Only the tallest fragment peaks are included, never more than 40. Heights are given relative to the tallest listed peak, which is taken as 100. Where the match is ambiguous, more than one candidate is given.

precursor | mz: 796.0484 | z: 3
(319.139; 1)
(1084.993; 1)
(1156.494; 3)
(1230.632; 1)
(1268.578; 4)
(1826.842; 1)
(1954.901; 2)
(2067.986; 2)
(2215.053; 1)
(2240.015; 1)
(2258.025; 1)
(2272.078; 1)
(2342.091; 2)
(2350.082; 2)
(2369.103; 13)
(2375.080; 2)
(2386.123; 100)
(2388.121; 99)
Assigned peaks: y12+ at 1230.632; y17+ at 1826.842; y18+ +Q at 1954.901; y19+ +I at 2067.986; y20+ +F at 2215.053; y21+ +G at 2272.078; b3+ +NGF at 319.139; b10+ at 1156.494; b20++ at 1084.993; b21+ +A at 2240.015; precursor+ at 2386.123
Proposed peptide: NGFIQSLKDDPSQSTNVLGEAK plus a potassium ion in place of a proton (+37.956 Da), site not determined
Match confidence: tentative, 40%
Runners-up: none in contention

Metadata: This sample is of Homo sapiens origin. Sample conditions: strain: Caco-2; material: cells. The enzyme used for digestion was trypsin. The data come from Q Exactive. Fragment m/z values are singly charged equivalents where a charge could be assigned, and as recorded otherwise.